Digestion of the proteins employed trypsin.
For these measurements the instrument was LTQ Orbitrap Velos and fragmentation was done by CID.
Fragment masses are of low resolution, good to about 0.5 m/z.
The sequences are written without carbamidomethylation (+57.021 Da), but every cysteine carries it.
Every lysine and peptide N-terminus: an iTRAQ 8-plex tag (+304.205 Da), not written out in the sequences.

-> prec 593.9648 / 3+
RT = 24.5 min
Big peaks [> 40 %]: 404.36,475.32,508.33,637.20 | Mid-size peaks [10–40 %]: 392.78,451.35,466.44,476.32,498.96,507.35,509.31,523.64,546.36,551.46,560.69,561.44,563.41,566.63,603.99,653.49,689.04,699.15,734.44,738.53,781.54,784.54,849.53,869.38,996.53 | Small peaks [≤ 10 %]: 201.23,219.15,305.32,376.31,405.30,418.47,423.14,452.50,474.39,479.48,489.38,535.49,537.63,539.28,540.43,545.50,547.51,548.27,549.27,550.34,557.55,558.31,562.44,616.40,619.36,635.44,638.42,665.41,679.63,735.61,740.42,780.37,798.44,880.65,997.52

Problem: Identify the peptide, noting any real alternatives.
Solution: VAVCDM[+15.9949]M[+15.9949]EGK (99%)

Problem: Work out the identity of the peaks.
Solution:
| m/z | ion |
|---|---|
| 451.35 | y1 |
| 508.33 | y2 |
| 784.54 | y4 |
| 392.78 | y4++ |
| 466.44 | y5++ |
| 523.64 | y6++ |
| 603.99 | y7++ |
| 653.49 | y8++ |
| 689.04 | y9++ |
| 404.36 | b1 |
| 475.32 | b2 |
| 734.44 | b4 |
| 849.53 | b5 |
| 996.53 | b6 |
| 498.96 | b6++ |
| 637.20 | b8++ |
| 665.41 | b9++ |
| 619.36 | y3-H2O |
| 563.41 | b7-H2O++ |
| 376.31 | a1 |
| 546.36 | a3 |
| 405.30 | b1 iso1 |
| 452.50 | y1 iso1 |
| 476.32 | b2 iso1 |
| 509.31 | y2 iso1 |
| 735.61 | b4 iso1 |
| 997.52 | b6 iso1 |

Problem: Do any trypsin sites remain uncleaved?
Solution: There are none.

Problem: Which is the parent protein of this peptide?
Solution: Ubiquitin-conjugating enzyme E2 Z (Ube2z, Q3B7D1, Rattus norvegicus), residues 253 to 262.

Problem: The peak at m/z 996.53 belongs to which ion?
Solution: m/z 996.53 is labelled b6, which refers to the first 6 residues (VAVCDM), charge 1+.